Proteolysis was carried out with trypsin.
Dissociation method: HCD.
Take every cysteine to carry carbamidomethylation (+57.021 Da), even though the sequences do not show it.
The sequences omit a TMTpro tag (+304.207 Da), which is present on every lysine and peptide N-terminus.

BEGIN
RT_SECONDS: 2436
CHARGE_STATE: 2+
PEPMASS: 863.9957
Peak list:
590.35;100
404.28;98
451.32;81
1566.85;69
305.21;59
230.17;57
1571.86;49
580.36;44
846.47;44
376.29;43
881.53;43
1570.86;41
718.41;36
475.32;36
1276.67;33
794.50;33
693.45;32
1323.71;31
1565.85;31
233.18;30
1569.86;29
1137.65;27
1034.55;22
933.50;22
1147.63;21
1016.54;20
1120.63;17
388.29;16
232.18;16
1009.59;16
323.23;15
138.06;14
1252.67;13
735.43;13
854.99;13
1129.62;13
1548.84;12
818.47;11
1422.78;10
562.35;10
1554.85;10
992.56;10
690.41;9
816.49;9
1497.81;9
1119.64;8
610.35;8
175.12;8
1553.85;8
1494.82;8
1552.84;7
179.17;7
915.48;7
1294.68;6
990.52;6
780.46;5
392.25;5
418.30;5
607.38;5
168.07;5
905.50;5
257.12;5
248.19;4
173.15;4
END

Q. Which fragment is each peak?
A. y(1) (451.32), y(2) (580.36), y(3) (693.45), y(4) (794.50), y(5) (881.53), y(6) (1009.59), y(7) (1137.65), y(8) (1252.67), y(9) (1323.71), b(1) (404.28), b(2) (475.32), b(3) (590.35), b(4) (718.41), b(5) (846.47), b(6) (933.50), b(7) (1034.55), b(8) (1147.63), b(9) (1276.67), y(6)-NH3 (992.56), y(7)-H2O (1119.64), y(7)-NH3 (1120.63), b(6)-H2O (915.48), b(7)-H2O (1016.54), b(8)-H2O (1129.62), a(1) (376.29), a(3) (562.35), a(4) (690.41), a(5) (818.47), a(6) (905.50), parent-H2O 2+ (854.99), int QQ (257.12), intact tag (305.21)

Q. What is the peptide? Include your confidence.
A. VADQQSTLEK
Probability: 99%
Alternative assignments: none in contention